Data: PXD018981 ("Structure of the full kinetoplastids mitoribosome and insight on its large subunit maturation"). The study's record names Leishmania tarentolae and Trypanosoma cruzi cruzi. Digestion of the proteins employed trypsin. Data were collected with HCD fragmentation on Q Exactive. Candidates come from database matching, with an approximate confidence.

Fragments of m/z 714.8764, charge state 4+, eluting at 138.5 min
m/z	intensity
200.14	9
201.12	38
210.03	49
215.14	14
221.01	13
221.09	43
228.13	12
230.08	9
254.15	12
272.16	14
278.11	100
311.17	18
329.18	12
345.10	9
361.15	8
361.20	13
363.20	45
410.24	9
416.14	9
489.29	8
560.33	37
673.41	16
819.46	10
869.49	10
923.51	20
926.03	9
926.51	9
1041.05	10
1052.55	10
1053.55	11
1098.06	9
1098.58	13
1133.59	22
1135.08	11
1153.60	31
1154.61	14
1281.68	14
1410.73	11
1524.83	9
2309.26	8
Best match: YGGLTVANDDLTLLEKTESYIAKWR
Estimated confidence: 0.99
Formula: C129H202N32O41
Calculated monoisotopic mass: 2855.4705 Da
Explained intensity: 68%
Cleavages seen: 15 of 24
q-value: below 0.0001
From protein: Uncharacterized protein (LtaPh_3032500, A0A640KPI4)
Taxon: Leishmania tarentolae
Precursor neutral mass: 2855.476 Da
Order not shown by the fragments: Y1-G2, L4-V6, T12-L14, E15-K16, S19-Y20, W24-R25
Marked peaks: 200.14 internal AK, 201.12 internal TV, 215.14 internal LT, 221.09 b2, 228.13 internal GGL, 230.08 internal ND, 272.16 y4-NH3²⁺, 278.11 b3, 329.18 internal GGLT, 345.10 internal NDD, 361.20 y2, 416.14 internal ANDD, 489.29 y3, 560.33 y4, 673.41 y5, 819.46 y6-NH3, 869.49 y14²⁺, 923.51 y7, 926.03 y15²⁺, 1041.05 y17²⁺, 1052.55 y8, 1053.55 y8 isotope, 1098.06 y18²⁺, 1133.59 y19²⁺, 1153.60 y9, 1410.73 y11